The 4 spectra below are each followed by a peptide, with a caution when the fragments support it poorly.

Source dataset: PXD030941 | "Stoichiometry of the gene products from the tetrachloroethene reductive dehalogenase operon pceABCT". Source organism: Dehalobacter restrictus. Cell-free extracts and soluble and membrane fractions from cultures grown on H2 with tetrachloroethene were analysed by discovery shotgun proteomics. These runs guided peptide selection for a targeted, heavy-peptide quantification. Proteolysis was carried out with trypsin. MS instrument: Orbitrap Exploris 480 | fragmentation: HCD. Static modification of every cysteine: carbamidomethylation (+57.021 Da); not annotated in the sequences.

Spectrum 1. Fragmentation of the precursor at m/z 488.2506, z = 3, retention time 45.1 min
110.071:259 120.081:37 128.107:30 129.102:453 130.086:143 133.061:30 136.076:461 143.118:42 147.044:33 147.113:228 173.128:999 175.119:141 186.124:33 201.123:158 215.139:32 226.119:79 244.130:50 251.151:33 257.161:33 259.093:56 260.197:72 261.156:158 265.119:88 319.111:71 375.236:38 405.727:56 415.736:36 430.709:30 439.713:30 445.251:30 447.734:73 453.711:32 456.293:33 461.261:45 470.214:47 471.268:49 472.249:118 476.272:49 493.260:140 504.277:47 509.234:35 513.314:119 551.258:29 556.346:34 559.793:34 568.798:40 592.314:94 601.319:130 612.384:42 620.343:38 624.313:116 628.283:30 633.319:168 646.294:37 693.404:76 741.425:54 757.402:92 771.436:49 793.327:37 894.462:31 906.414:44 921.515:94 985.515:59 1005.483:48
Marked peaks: 175.12 = y1; 456.29 = y4; 513.31 = y5; 257.16 = y5++; 612.38 = y6; 741.43 = y7; 985.52 = y9; 493.26 = y9++; 921.52 = y9-CH4SO; 461.26 = y9-CH4SO++; 265.12 = a2; 136.08 = imm(Y)
Likeliest peptide: YEGKPM(+15.99)EVGPLAR (prob. 99%)

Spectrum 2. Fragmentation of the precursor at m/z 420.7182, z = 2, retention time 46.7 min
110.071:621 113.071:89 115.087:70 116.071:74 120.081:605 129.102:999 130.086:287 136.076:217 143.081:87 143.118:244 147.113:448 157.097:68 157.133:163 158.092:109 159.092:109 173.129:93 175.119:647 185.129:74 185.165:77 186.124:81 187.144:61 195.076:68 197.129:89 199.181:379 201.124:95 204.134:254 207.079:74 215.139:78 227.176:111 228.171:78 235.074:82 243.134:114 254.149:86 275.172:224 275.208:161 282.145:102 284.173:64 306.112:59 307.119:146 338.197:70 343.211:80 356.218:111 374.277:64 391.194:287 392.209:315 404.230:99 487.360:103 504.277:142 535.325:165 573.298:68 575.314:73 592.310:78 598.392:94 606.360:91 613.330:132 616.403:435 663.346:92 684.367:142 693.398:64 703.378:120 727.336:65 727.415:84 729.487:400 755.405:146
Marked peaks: 147.11 = y1; 204.13 = y2; 275.17 = y3; 535.33 = y5; 606.36 = y6; 693.40 = y7; 235.07 = b2; 306.11 = b3; 129.10 = y1-H2O; 130.09 = y1-NH3; 186.12 = y2-H2O; 404.23 = y4-H2O; 338.20 = y7-H2O++; 207.08 = a2; 120.08 = imm(F)
Likeliest peptide: M(+15.99)SAIFAGK (prob. 50%); else M(+15.99)SALFAGK (prob. 50%)
I/L variants: identical fragment masses.
Likely interfering peptide: LDRVEAAITDR, 3+, precursor 420.23. Ions: 175.12 = y1; 391.19 = y3; 504.28 = y4; 575.31 = y5; 613.33 = b5; 684.37 = b6; 755.41 = b7

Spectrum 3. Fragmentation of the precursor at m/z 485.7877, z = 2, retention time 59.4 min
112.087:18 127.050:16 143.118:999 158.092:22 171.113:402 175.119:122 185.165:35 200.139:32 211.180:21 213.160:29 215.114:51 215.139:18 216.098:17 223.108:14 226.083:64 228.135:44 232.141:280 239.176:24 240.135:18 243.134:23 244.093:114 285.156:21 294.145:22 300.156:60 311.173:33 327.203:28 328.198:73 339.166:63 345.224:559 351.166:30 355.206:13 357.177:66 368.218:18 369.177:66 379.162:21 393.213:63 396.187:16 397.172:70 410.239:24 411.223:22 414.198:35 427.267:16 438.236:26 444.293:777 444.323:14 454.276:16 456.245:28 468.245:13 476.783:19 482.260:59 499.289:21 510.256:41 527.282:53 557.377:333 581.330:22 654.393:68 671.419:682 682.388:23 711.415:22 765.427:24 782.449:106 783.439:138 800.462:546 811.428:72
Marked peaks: 175.12 = y1; 232.14 = y2; 345.22 = y3; 444.29 = y4; 557.38 = y5; 671.42 = y6; 800.46 = y7; 171.11 = b2; 300.16 = b3; 414.20 = b4; 527.28 = b5; 158.09 = y1-NH3; 215.11 = y2-NH3; 328.20 = y3-NH3; 427.27 = y4-NH3; 654.39 = y6-NH3; 782.45 = y7-H2O; 783.44 = y7-NH3; 396.19 = b4-H2O; 397.17 = b4-NH3; 510.26 = b5-NH3; 143.12 = a2; 499.29 = a5; 476.78 = precursor-H2O++; 185.17 = int. LV-CO; 200.14 = int. NL-CO; 213.16 = int. LV; 215.14 = int. LE-CO; 216.10 = int. EN-CO; 226.08 = int. EN-H2O; 228.14 = int. NL; 243.13 = int. LE; 244.09 = int. EN; 327.20 = int. NLV; 339.17 = int. LEN-H2O; 357.18 = int. LEN; 456.25 = int. ENLV; 112.09 = imm(R-NH3)
Likeliest peptide: GLENLVIGR (prob. 99%)

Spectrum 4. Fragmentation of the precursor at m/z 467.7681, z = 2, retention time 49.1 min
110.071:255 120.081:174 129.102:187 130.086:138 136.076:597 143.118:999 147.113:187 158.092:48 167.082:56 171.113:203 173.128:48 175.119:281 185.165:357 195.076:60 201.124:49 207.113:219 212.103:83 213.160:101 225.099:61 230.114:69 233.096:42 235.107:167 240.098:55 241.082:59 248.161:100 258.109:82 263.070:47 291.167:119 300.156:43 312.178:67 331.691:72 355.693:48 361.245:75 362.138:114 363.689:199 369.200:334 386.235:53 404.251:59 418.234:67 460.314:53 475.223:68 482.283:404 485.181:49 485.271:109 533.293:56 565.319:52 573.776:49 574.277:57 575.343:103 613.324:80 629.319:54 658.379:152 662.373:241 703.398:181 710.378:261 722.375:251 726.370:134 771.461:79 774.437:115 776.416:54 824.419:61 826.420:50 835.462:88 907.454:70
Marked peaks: 147.11 = y1; 248.16 = y2; 361.25 = y3; 460.31 = y4; 575.34 = y5; 722.38 = y6; 835.46 = y7; 418.23 = y7++; 213.16 = b2; 475.22 = b4; 129.10 = y1-H2O; 130.09 = y1-NH3; 658.38 = y6-CH4SO; 771.46 = y7-CH4SO; 386.24 = y7-CH4SO++; 185.17 = a2
Likeliest peptide: VLM(+15.99)DVITK (prob. 99%)
Likely interfering peptide: GLQEMNPM(+15.99)LGHR, 3+, precursor 466.89. Ions: 171.11 = b2; 175.12 = y1; 312.18 = y2; 369.20 = y3; 482.28 = y4; 629.32 = y5; 726.37 = y6